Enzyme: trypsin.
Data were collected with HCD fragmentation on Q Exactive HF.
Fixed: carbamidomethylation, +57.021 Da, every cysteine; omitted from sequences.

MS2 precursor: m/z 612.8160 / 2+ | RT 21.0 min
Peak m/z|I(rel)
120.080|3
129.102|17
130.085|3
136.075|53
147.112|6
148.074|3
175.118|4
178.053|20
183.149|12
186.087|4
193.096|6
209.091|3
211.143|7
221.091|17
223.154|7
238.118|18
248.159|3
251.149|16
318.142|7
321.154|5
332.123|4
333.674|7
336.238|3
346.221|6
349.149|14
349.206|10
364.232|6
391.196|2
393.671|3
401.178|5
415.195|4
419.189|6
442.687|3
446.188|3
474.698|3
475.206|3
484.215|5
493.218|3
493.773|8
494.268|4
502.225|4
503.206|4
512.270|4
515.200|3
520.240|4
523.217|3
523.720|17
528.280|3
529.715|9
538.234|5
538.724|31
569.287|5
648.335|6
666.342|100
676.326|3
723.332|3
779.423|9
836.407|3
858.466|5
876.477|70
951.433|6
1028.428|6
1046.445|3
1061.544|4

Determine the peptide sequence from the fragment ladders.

The precursor's neutral mass is 1223.617 Da, given m/z 612.8160 and charge 2+.

y series | from C-terminus | start H2O + H+ (19.018):
y1 147.112: +128.094 = K
y2 248.159: +101.047 = T
y3 349.206: +101.047 = T
y4 512.270: +163.064 = Y
y5 569.287: +57.017 = G
y6 666.342: +97.055 = P
y7 779.423: +113.081 = L/I
y8 876.477: +97.054 = P
Going from the last y ion to the whole peptide (MH+): 348.15 = a gap (residues unknown)

b series, N-terminal end first, starting from the mass of a proton (1.007):
b2 221.091: +220.084 = possibly G + Y
b3 349.149: +128.058 = Q

These steps get as far as [gap 220.084]QPLPGYTTK, leaving the gaps open. L = Leu or Ile.

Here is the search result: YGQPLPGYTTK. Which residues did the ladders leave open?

YG weighs 220.085, for the gap of 220.084.
Total: 1223.619 Da calculated, 1223.617 Da from the precursor.

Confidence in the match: 99%
Marked peaks: 129.102 y1-H2O, 130.085 y1-NH3, 136.075 imm Y, 147.112 y1, 183.149 int PL-CO, 186.087 int GQ, 193.096 a2, 211.143 int PL, 221.091 b2, 248.159 y2, 318.142 int PGY, 321.154 a3, 332.123 b3-NH3, 333.674 y6^2, 349.149 b3, 349.206 y3, 419.189 int PGYT, 512.270 y4, 520.240 int PGYTT, 528.280 int PLPGY, 569.287 y5, 648.335 y6-H2O, 666.342 y6, 779.423 y7, 858.466 y8-H2O, 876.477 y8